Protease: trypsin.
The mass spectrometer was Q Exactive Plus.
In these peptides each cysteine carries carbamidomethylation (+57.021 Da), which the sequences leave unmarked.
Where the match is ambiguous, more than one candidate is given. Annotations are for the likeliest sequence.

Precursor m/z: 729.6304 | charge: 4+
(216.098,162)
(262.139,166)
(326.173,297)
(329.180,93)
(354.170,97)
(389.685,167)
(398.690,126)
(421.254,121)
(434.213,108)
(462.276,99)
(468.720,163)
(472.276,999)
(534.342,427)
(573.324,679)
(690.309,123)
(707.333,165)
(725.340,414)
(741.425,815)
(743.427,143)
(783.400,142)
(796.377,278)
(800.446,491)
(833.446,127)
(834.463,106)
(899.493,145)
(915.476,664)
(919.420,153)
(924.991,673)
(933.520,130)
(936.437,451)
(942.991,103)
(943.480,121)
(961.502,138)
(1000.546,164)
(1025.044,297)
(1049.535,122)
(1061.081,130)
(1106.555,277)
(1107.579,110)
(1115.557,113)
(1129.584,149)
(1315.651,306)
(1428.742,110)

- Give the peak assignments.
  y2 at 262.139 | PID internal at 326.173 | ASLG internal at 329.180 | b7-H2O²⁺ at 354.170 | b8-H2O²⁺ at 389.685 | b8²⁺ at 398.690 | GLIH internal at 421.254 | b9²⁺ at 434.213 | b10-H2O²⁺ at 468.720 | y4 at 472.276 | y5 at 573.324 | b7-H2O at 707.333 | b7 at 725.340 | y7 at 743.427 | y14²⁺ at 783.400 | b8 at 796.377 | y8 at 800.446 | y9 at 915.476 | y17²⁺ at 924.991 | b10-H2O at 936.437 | y19²⁺ at 1025.044 | b22²⁺ at 1115.557 | y11 at 1129.584 | y12 at 1315.651 | y13 at 1428.742

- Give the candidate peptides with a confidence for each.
  QHGMLSAAASLGLIHLWDVDGGLTPIDK
Match probability: 0.99

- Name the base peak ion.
  The peak at m/z 472.276 is the ion y4, which here means the last 4 residues (PIDK), charge 1+.

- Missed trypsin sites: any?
  Zero missed sites.

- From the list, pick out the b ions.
  b7, b8, b9 and b22.

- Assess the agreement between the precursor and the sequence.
  The deviation from the calculated m/z of 729.6326 is -3.0 ppm.